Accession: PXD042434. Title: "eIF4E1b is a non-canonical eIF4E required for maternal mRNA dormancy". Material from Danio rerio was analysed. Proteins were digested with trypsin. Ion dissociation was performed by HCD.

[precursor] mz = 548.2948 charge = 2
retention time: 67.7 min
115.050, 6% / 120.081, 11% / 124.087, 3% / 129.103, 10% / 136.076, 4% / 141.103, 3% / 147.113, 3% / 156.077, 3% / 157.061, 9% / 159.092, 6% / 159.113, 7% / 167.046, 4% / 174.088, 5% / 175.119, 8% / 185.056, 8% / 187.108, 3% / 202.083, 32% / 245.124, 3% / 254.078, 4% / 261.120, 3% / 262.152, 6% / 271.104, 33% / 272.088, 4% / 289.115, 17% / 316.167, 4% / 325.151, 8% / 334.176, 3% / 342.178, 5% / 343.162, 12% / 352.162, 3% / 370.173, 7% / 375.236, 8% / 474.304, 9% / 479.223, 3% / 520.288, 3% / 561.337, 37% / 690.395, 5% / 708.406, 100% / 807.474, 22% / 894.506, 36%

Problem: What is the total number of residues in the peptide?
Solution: Its length is 10 residues.

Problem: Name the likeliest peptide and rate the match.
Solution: SNSVFSVISR 99%

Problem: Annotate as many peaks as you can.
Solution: {"175.119": "y1", "262.152": "y2", "375.236": "y3", "474.304": "y4", "561.337": "y5", "708.406": "y6", "807.474": "y7", "894.506": "y8", "202.083": "b2", "289.115": "b3", "245.124": "y2-NH3", "690.395": "y6-H2O", "185.056": "b2-NH3", "271.104": "b3-H2O", "272.088": "b3-NH3", "370.173": "b4-H2O", "174.088": "a2", "261.120": "a3", "159.113": "int SV-CO", "187.108": "int SV", "316.167": "int SVF-H2O", "334.176": "int SVF", "120.081": "Imm-F"}